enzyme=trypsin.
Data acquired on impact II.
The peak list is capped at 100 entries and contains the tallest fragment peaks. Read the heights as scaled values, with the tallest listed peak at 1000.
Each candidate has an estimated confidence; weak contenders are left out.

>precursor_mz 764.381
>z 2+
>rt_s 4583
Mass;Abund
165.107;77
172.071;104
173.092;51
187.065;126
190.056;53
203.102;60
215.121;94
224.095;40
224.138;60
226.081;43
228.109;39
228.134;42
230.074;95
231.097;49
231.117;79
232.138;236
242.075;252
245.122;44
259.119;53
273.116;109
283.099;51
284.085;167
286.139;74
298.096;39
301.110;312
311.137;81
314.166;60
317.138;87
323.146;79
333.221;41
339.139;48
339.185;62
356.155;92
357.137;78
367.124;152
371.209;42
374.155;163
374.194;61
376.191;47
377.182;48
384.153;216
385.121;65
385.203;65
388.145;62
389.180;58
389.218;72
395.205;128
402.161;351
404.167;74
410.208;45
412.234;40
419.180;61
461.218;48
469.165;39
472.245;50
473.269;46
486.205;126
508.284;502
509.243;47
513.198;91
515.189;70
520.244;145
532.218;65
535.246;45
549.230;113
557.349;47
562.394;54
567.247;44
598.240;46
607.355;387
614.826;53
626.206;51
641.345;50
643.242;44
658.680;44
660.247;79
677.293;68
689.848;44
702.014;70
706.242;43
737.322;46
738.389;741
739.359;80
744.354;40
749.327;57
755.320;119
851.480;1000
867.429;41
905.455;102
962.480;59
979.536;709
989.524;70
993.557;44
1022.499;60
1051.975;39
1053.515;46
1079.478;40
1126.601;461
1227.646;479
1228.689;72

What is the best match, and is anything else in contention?
NGETFQLMVLYGR
Estimated probability: 99%

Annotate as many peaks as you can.
172.071 = b2 | 203.102 = int ET-CO | 231.097 = int ET | 231.117 = int MV | 232.138 = y2 | 273.116 = a3 | 283.099 = b3-H2O | 284.085 = b3-NH3 | 301.110 = b3 | 377.182 = int TFQ | 384.153 = b4-H2O | 389.218 = int FQL | 395.205 = y3 | 402.161 = b4 | 508.284 = y4 | 549.230 = b5 | 607.355 = y5 | 677.293 = b6 | 738.389 = y6 | 851.480 = y7 | 979.536 = y8 | 1126.601 = y9 | 1227.646 = y10

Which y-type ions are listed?
y2, y3, y4, y5, y6, y7, y8, y9 and y10.

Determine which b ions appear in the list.
b2, b3, b4, b5 and b6.